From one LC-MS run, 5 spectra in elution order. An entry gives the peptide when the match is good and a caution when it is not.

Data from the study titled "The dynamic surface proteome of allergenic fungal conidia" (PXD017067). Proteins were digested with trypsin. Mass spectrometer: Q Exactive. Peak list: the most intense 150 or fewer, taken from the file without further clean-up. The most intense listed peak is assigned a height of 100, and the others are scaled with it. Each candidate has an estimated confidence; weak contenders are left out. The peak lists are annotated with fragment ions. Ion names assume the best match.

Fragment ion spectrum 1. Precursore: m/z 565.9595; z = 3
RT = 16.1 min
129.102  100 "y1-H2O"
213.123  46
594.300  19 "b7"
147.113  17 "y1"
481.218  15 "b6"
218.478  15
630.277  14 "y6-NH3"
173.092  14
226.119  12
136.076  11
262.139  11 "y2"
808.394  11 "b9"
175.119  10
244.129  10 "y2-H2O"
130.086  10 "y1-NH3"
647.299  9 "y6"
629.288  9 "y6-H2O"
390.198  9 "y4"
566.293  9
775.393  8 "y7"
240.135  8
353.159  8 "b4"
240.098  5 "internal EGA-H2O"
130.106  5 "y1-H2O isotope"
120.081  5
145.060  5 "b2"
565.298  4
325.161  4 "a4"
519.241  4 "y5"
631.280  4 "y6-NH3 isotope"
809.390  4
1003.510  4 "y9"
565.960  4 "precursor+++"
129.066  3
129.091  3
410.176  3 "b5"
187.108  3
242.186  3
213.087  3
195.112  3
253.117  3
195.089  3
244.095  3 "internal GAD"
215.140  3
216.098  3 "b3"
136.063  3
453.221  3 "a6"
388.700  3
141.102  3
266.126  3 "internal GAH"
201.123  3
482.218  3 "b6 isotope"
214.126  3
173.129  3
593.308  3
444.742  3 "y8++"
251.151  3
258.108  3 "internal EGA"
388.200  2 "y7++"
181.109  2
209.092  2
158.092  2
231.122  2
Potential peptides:
  SGAHGAIVDLKQEGADK (99%)
Precursor mass error: -1.2 ppm; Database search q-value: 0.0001

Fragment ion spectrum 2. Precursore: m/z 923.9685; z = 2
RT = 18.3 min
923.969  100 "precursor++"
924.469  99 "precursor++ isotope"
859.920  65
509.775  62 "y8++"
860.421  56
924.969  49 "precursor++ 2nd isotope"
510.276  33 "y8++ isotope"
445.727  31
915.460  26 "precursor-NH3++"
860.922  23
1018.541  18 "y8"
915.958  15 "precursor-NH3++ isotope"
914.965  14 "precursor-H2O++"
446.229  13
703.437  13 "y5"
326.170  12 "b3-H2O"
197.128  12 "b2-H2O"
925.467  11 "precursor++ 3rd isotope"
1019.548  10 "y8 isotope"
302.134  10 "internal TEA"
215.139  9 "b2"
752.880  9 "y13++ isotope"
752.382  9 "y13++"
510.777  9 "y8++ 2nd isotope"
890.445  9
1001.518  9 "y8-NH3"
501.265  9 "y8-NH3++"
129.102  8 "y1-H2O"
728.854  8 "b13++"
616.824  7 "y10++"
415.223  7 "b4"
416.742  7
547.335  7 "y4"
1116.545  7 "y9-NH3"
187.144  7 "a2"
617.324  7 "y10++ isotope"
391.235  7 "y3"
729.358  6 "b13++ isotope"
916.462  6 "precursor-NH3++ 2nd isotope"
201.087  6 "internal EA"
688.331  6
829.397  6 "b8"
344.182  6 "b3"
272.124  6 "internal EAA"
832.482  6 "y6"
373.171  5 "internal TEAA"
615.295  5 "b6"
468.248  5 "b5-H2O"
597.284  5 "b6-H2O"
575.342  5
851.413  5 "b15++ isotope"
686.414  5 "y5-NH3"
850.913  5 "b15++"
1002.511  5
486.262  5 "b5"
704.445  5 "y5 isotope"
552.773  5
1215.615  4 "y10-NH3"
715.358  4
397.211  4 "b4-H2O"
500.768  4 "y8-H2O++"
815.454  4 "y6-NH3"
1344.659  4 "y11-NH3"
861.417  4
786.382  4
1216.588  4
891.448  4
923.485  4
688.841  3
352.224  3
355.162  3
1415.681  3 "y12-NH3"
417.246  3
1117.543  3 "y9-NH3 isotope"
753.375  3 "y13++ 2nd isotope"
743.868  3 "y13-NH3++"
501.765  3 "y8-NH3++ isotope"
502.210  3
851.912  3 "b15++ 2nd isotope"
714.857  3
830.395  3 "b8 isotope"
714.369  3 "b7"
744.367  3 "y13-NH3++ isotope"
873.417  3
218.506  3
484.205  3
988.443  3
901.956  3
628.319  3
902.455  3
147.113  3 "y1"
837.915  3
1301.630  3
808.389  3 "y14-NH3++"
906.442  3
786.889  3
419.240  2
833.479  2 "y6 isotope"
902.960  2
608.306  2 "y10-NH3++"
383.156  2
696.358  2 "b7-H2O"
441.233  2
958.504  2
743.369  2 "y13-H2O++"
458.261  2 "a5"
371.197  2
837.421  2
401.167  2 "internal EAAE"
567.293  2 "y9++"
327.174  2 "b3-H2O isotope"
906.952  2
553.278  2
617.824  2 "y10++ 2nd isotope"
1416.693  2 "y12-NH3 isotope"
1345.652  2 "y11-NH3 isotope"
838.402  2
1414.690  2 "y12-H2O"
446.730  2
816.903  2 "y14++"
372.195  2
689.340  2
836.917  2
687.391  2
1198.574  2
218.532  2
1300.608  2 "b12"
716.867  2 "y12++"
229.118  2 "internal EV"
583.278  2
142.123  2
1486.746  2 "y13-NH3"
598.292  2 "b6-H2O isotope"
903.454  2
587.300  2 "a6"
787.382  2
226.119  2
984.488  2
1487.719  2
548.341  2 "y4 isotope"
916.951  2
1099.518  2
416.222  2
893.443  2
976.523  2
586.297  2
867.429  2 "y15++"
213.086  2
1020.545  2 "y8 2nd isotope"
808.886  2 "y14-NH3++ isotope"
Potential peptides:
  LTEAAEVDGEERRPFK (99%)
Precursor mass error: +0.2 ppm; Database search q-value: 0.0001; Source protein: 60S ribosomal protein (AA0117_g7267, A0A177DFZ5)

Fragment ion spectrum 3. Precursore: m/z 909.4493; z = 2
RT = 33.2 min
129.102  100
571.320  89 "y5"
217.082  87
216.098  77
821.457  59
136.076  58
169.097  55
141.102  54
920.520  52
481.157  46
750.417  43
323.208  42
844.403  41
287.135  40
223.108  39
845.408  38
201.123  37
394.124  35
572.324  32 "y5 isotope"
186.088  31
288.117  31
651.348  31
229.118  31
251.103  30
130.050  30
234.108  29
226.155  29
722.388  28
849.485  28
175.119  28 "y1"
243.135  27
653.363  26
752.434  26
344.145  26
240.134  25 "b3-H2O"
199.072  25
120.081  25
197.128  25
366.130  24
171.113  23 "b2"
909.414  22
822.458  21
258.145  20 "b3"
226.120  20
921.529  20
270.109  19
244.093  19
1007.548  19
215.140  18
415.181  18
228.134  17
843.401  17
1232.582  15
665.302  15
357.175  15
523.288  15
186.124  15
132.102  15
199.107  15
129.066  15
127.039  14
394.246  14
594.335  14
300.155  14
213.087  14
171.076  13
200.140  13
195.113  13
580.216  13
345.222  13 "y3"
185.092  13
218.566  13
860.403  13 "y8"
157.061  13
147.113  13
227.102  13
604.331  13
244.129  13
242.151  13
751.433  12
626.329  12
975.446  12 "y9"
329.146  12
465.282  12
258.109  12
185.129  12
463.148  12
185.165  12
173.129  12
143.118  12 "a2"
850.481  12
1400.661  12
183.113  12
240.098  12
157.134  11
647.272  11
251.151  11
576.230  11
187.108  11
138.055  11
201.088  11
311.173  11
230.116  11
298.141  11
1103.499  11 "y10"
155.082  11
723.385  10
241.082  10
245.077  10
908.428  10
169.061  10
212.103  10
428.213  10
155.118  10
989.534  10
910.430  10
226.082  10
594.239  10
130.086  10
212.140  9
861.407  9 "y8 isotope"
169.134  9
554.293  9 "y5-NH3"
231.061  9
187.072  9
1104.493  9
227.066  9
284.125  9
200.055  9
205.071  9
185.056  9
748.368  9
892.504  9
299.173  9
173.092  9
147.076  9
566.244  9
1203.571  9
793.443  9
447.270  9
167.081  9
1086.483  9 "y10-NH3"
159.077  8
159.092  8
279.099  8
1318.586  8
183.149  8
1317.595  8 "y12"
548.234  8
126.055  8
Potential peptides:
  IGSLQDVQDSSDPEGLR isolated at M+2 (75%)

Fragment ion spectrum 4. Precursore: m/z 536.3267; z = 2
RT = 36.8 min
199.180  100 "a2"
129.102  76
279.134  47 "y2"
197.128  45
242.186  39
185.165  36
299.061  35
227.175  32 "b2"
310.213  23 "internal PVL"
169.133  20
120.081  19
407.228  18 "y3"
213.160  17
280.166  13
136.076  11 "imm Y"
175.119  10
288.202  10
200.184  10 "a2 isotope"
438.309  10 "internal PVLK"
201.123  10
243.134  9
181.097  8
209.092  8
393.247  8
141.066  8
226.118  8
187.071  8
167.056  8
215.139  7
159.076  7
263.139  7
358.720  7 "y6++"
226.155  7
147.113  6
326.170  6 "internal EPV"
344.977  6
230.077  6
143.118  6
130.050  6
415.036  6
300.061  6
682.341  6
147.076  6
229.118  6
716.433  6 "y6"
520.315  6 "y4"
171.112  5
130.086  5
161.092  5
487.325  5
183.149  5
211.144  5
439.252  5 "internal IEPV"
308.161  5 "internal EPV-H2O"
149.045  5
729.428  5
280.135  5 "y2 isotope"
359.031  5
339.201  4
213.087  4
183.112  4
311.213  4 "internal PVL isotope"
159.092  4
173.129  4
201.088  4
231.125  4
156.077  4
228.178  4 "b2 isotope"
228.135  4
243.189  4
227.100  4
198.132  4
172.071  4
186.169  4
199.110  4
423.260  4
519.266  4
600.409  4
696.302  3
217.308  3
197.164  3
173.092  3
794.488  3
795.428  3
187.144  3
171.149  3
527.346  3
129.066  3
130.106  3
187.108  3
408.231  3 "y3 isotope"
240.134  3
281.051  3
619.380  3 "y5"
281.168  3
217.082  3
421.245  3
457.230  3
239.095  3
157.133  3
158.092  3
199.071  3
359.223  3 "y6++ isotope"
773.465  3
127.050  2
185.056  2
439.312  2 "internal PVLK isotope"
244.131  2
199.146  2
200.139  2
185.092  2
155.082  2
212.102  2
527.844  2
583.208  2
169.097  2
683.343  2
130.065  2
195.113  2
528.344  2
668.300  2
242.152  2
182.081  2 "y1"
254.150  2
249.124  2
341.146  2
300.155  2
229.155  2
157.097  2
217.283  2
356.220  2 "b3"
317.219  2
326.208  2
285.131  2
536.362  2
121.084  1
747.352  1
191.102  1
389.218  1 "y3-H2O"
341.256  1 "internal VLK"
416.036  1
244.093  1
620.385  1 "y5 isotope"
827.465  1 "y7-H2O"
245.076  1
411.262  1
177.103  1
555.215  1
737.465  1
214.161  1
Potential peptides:
  LIEPVLKPY (99%)
Precursor mass error: +1.2 ppm; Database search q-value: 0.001

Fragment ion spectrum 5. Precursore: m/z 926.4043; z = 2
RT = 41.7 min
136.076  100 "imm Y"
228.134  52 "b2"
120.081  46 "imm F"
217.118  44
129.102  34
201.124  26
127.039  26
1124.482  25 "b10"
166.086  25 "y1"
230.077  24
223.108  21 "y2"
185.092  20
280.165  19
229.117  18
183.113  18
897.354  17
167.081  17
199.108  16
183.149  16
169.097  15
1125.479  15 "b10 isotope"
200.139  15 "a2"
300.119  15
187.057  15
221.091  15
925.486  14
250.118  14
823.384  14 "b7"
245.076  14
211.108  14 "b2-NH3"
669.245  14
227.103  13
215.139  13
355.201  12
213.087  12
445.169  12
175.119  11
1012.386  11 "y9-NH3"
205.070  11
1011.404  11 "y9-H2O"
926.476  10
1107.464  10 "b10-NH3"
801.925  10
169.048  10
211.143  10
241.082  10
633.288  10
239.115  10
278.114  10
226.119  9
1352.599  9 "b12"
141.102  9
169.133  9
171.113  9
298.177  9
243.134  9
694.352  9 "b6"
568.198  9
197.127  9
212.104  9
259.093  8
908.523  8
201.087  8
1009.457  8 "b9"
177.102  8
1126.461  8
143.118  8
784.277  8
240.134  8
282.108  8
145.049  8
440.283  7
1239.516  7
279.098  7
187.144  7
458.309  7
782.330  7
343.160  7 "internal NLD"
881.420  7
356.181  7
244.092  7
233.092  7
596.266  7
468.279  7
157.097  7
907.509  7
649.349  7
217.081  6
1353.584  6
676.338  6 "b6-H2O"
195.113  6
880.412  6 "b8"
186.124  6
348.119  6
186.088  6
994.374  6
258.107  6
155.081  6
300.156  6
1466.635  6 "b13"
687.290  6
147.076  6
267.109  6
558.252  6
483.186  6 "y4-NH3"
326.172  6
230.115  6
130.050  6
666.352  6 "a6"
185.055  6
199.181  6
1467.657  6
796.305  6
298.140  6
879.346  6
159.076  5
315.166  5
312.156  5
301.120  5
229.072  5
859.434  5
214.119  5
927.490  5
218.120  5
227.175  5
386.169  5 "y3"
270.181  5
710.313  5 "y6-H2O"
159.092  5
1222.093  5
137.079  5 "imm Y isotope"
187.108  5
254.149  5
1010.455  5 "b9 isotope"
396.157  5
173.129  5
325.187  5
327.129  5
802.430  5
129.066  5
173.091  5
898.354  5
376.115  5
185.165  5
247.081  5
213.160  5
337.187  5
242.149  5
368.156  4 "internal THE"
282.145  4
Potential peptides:
  LNLDTHEGEDIDNYGF (99%)
Precursor mass error: -1.0 ppm; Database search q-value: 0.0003